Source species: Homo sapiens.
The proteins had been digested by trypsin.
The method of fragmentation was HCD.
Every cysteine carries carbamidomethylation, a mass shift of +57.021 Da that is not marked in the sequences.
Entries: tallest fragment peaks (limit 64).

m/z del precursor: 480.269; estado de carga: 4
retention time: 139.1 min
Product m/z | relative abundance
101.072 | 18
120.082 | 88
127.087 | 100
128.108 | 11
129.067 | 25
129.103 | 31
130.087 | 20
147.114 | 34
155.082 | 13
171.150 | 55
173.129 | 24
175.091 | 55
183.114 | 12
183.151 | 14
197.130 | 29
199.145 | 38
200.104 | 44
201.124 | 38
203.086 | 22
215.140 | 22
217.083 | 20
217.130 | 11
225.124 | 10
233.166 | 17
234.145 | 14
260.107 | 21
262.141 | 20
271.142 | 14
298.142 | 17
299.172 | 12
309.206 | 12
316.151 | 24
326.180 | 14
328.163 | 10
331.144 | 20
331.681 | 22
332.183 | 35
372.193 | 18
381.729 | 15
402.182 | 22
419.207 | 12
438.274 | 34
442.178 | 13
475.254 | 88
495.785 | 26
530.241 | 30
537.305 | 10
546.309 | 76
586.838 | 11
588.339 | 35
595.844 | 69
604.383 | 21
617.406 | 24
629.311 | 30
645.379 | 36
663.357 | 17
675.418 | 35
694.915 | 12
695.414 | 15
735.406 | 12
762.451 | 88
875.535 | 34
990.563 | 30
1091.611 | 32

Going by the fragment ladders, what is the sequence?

Precursor: m/z 480.269; charge: 4+; neutral mass: 1917.047 Da.

y series, reading in from the C-terminus, initial value water plus a proton (19.018):
y1 147.114: +128.096 = K
y2 234.145: +87.031 = S
y 604.383: +370.238 = a stretch of undetermined residues
y 675.418: +71.035 = A
y 762.451: +87.033 = S
y 875.535: +113.084 = L/I
y 990.563: +115.028 = D
y 1091.611: +101.048 = T
From the last y ion to the intact peptide (MH+): 826.44 = a stretch of undetermined residues

We read the b series from the N-terminus, starting from a proton (1.007):
b2 203.086: +202.079 = a mass that would fit A + M, or D + S, or T + T
b3 260.107: +57.021 = G
b4 331.144: +71.037 = A
b5 402.182: +71.038 = A
b6 530.241: +128.059 = Q
b7 629.311: +99.070 = V

b 629.311 plus y 1091.611 differs from the neutral mass plus two protons by 198.14 = a mass that would fit V + V

Putting the steps together: [202.079]GAAQV[198.14]TDLSA[370.238]SK. This is not a full sequence. Mass does not tell L from I, so L stands for either.

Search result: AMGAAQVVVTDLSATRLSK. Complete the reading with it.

202.079 = AM (calculated 202.078)
198.14 = VV (calculated 198.137)
370.238 = TRL (calculated 370.233)
Peptide mass: 1917.035 Da (calculated).

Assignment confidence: confident
Peaks accounted for: imm(Q) (101.072), internal GA (129.067), y(1)-H2O (129.103), y(1)-NH3 (130.087), y(1) (147.114), internal VV-CO (171.150), internal VT-CO (173.129), a(2) (175.091), internal VT-H2O (183.114), internal VV (199.145), internal AQ (200.104), internal VT (201.124), b(2) (203.086), internal TD (217.083), y(2) (234.145), b(3) (260.107), internal AAQ (271.142), internal VTD-H2O (298.142), internal AQV (299.172), internal VTD (316.151), internal GAAQ (328.163), b(4) (331.144), y(7)^2 (381.729), b(5) (402.182), y(8)^2 (438.274), y(9)^2 (495.785), b(6) (530.241), y(10)-H2O^2 (537.305), y(10)^2 (546.309), y(11)-H2O^2 (586.838), y(11)^2 (595.844), y(5) (604.383), b(7) (629.311), y(12)^2 (645.379), y(6) (675.418), y(13)^2 (694.915), y(13)^2+i (695.414), y(7) (762.451), y(8) (875.535), y(9) (990.563), y(10) (1091.611)